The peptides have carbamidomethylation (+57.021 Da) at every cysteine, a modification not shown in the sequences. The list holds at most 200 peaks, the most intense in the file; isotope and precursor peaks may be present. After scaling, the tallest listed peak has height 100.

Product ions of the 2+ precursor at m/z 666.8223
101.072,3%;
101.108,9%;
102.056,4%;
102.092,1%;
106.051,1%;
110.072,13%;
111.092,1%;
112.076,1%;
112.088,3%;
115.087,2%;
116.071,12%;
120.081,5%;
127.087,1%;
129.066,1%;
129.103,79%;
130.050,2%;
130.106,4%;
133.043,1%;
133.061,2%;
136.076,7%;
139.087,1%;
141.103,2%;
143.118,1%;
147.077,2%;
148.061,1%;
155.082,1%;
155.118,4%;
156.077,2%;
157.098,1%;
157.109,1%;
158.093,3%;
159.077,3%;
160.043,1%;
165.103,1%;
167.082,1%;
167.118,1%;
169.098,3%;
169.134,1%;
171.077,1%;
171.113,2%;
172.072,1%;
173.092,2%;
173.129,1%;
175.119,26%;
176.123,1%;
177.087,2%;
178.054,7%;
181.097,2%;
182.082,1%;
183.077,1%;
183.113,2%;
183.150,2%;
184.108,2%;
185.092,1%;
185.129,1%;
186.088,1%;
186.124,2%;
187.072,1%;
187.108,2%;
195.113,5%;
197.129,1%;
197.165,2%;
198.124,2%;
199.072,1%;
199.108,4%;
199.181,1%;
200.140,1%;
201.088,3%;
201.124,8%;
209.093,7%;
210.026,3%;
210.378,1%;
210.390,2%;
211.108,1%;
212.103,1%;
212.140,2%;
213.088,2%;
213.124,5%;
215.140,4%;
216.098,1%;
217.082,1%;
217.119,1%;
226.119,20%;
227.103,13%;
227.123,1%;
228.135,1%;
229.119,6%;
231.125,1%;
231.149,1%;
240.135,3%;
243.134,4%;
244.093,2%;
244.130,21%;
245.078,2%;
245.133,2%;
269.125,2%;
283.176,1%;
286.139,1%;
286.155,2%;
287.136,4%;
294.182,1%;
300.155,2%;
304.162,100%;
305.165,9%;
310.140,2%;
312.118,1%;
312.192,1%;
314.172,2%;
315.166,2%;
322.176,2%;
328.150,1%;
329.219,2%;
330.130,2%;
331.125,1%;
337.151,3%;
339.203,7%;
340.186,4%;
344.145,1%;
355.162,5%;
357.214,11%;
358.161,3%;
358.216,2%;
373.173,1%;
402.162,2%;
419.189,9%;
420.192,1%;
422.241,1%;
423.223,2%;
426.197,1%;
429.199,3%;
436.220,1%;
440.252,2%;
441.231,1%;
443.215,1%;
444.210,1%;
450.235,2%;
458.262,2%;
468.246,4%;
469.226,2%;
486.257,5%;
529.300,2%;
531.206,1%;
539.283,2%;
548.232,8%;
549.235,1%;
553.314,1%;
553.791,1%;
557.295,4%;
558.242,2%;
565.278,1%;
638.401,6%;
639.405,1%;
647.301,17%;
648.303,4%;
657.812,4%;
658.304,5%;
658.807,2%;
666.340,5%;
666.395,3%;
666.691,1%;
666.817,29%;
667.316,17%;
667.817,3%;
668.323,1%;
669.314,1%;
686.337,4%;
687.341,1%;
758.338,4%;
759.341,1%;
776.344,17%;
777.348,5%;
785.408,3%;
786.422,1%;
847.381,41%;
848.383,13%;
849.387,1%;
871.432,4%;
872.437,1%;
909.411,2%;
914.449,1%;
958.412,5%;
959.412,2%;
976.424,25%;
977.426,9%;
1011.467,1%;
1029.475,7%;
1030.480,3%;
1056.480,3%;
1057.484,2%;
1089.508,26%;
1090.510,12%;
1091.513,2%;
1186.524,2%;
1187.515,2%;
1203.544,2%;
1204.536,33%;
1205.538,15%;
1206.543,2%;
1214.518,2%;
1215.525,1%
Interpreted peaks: 101.108 is a1, 102.056 is E immonium, 112.088 is R-NH3 immonium, 157.109 is y1-H2O, 158.093 is y1-NH3, 173.092 is EA-CO internal, 175.119 is y1, 176.123 is y1 M+1, 183.077 is EA-H2O internal, 201.088 is EA internal, 201.124 is DL-CO internal, 215.140 is LE-CO internal, 217.082 is ED-CO internal, 226.119 is b2-H2O, 227.103 is b2-NH3, 227.123 is b2-H2O M+1, 229.119 is DL internal, 243.134 is LE internal, 244.130 is b2, 245.078 is ED internal, 245.133 is b2 M+1, 286.155 is y2-H2O, 287.136 is y2-NH3, 300.155 is AEV internal, 304.162 is y2, 305.165 is y2 M+1, 312.118 is EAE-H2O internal, 314.172 is LEA internal, 329.219 is a3, 330.130 is EAE internal, 339.203 is b3-H2O, 340.186 is b3-NH3, 344.145 is VED internal, 357.214 is b3, 358.161 is DLE internal, 358.216 is b3 M+1, 402.162 is y3-NH3, 419.189 is y3, 420.192 is y3 M+1, 429.199 is DLEA internal, 443.215 is LEAE internal, 458.262 is a4, 468.246 is b4-H2O, 469.226 is b4-NH3, 486.257 is b4, 529.300 is a5, 531.206 is y4-NH3, 539.283 is b5-H2O, 548.232 is y4, 549.235 is y4 M+1, 557.295 is b5, 647.301 is y5, 648.303 is y5 M+1, 657.812 is p-H2O++, 658.304 is p-NH3++, 658.807 is p-NH3++ M+1, 666.817 is p++, 667.316 is p++ M+1, 667.817 is p++ M+2, 668.323 is p++ M+3, 669.314 is b6-NH3, 686.337 is b6, 687.341 is b6 M+1, 758.338 is y6-H2O, 759.341 is y6-H2O M+1, 776.344 is y6, 777.348 is y6 M+1, 785.408 is b7, 847.381 is y7, 848.383 is y7 M+1, 849.387 is y7 M+2, 914.449 is b8, 958.412 is y8-H2O, 959.412 is y8-H2O M+1, 976.424 is y8, 977.426 is y8 M+1, 1011.467 is b9-H2O, 1029.475 is b9, 1030.480 is b9 M+1, 1089.508 is y9, 1090.510 is y9 M+1, 1091.513 is y9 M+2, 1186.524 is y10-H2O, 1187.515 is y10-NH3, 1204.536 is y10, 1205.538 is y10 M+1, 1206.543 is y10 M+2
Call: KDLEAEVEDER
Chance of being right: 0.99
Also possible: none close
Calculated monoisotopic mass: 1331.6205 Da
Intensity explained: 67%
Bonds covered: 10 of 10
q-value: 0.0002
Measured neutral mass: 1331.630 Da
Order not fixed by the main ion series: none

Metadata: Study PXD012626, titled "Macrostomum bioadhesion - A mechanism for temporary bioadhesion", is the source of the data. The sample was taken from Macrostomum lignano. Sample conditions: strain: DV1; material: tail tissue; extract: deglycosylated. The digest was prepared with Lys-N. Run on Q Exactive, fragmented with HCD.